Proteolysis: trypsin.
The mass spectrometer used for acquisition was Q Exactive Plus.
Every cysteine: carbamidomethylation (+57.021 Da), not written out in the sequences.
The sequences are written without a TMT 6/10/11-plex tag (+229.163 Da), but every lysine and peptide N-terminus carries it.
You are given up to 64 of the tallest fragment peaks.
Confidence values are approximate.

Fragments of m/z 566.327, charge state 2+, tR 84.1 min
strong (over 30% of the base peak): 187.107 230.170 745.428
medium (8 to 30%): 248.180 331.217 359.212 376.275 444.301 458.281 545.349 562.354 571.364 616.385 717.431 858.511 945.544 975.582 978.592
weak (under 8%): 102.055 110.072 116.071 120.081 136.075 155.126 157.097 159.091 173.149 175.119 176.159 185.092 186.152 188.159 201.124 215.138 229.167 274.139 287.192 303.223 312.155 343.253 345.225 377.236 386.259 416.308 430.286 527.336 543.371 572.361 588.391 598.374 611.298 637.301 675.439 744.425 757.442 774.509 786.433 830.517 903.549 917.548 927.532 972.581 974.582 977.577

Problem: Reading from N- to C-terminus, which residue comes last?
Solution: It is alanine (A).

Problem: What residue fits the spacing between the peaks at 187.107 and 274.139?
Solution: Delta = 87.032; match: serine (S) (residue mass 87.032).

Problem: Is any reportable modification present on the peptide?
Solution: No.

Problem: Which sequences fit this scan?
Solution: TITAELSPA
P(correct): 99%

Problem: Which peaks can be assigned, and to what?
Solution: 187.107 y2, 274.139 y3, 331.217 b1, 444.301 b2, 545.349 b3, 616.385 b4, 745.428 b5, 858.511 b6, 945.544 b7, 527.336 b3-H2O, 598.374 b4-H2O, 927.532 b7-H2O, 303.223 a1, 416.308 a2, 588.391 a4, 717.431 a5, 830.517 a6, 917.548 a7, 157.097 int SP-CO, 185.092 int SP, 201.124 int LS, 215.138 int IT, 102.055 imm E, 230.170 cleaved tag

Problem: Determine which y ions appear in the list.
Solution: y2 and y3.

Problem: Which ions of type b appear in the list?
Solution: b1, b2, b3, b4, b5, b6 and b7.

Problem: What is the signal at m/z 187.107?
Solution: Ion: y2. m/z: 187.107. Corresponds to the last 2 residues (PA), charge 1+.